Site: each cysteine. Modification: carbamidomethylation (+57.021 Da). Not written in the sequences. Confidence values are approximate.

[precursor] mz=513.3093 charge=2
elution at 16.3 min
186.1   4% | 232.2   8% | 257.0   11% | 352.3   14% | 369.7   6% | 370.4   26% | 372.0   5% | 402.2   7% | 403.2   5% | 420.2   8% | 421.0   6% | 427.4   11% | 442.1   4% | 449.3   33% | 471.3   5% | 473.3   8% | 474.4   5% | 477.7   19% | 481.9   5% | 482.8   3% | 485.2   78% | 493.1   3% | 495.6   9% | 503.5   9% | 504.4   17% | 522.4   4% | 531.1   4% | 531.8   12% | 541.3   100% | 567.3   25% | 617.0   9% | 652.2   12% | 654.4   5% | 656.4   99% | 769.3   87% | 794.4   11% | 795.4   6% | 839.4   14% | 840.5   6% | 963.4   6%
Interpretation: AGKIDPVIGR, probability 99%
Modified residues: none
Formula: C45H80N14O13
Calculated monoisotopic mass: 1024.6029 Da
Backbone bonds with an ion: 6 of 9
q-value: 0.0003
Protein match: Chaperone protein ClpB (clpB, B2UQD4)
Neutral mass: 1024.604 Da
Peaks accounted for:
  232.2 y2
  257.0 b3
  352.3 b4-H2O
  370.4 b4
  449.3 y8++
  477.7 y9++
  485.2 b5
  504.4 prec-H2O++
  541.3 y5
  656.4 y6
  769.3 y7
  794.4 b8
  795.4 b8 iso1

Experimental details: Taxonomy: Akkermansia muciniphila ATCC BAA-835. Recorded for this sample: strain: Muc T (ATCC BAA-835); material: cells; genotype: wild type; medium: basal medium with 0.5% purified mucin; time: 15 h. The sample was digested using trypsin. Run on LTQ Orbitrap, fragmented with CID. Fragment tolerance: 0.5 m/z.